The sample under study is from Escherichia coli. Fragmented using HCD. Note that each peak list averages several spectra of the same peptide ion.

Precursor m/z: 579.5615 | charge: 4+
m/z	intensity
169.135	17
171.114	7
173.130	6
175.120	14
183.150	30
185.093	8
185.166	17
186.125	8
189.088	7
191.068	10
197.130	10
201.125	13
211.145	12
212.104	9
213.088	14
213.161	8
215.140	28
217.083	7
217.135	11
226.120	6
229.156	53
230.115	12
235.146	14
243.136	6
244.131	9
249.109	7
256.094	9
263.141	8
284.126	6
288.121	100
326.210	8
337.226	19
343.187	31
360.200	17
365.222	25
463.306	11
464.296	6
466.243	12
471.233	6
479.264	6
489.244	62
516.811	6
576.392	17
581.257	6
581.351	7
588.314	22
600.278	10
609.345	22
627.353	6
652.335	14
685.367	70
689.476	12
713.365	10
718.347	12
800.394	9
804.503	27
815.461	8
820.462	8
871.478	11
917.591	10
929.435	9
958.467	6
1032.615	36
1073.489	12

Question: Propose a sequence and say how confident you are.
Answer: VLLHLIDIDPIDGTDPVENAR
Assignment confidence: 0.99

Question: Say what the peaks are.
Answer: 685.367: y6; 489.244: y4; 1032.615: b9; 343.187: y6^2+; 804.503: b7; 588.314: y5; 576.392: b5; 360.200: y3; 185.166: a2; 175.120: y1; 1073.489: y10; 689.476: b6; 463.306: b4; 917.591: b8; 800.394: y7; 213.161: b2; 471.233: y4-18; 516.811: b9^2+; 958.467: y9; 479.264: int. HLID

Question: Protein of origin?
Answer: GTPase ObgE/CgtA (obgE, P42641), residues 240 to 260.